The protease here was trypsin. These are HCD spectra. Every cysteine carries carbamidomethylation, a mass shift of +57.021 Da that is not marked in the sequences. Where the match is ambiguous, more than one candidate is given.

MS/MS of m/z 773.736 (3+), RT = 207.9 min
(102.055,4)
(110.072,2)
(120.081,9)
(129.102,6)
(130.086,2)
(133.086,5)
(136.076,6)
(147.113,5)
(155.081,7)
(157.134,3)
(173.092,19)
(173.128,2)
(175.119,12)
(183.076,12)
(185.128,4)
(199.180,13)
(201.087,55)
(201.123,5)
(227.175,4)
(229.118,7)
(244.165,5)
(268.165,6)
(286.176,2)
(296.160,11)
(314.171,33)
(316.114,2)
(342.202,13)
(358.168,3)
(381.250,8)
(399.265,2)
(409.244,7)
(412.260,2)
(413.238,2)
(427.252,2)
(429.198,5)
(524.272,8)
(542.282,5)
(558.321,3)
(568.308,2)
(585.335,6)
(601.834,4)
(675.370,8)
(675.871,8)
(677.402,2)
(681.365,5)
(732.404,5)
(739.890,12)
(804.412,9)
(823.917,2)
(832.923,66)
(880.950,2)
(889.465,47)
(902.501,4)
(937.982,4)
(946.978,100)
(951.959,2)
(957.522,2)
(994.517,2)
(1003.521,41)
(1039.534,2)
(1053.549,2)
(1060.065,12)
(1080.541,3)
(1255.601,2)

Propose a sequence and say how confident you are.
EALIDLGEEFSGRGIFPLAER
Estimated confidence: 0.99
Competing matches: none found

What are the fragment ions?
102.055 [a(1)], 120.081 [immonium F], 157.134 [int(AL-CO)], 173.092 [a(2)], 175.119 [y(1)], 183.076 [b(2)-H2O], 185.128 [int(AL)], 199.180 [int(LI-CO)], 201.087 [b(2)], 201.123 [int(ID-CO)], 227.175 [int(LI)], 229.118 [int(ID)], 286.176 [a(3)], 296.160 [b(3)-H2O], 314.171 [b(3)], 316.114 [int(GEE)], 342.202 [int(LID)], 358.168 [y(3)-NH3], 409.244 [b(4)-H2O], 413.238 [int(ALID)], 427.252 [b(4)], 429.198 [int(LGEE)], 524.272 [b(5)-H2O], 542.282 [b(5)], 558.321 [y(10)²⁺], 568.308 [y(5)-NH3], 585.335 [y(5)], 601.834 [y(11)²⁺], 675.370 [y(12)²⁺], 675.871 [y(12)²⁺ M+1], 732.404 [y(6)], 739.890 [y(13)²⁺], 804.412 [y(14)²⁺], 823.917 [y(15)-H2O²⁺], 832.923 [y(15)²⁺], 880.950 [y(16)-NH3²⁺], 889.465 [y(16)²⁺], 902.501 [y(8)], 937.982 [y(17)-H2O²⁺], 946.978 [y(17)²⁺], 994.517 [y(18)-H2O²⁺], 1003.521 [y(18)²⁺], 1060.065 [y(19)²⁺]

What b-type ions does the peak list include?
b2, b3, b4 and b5.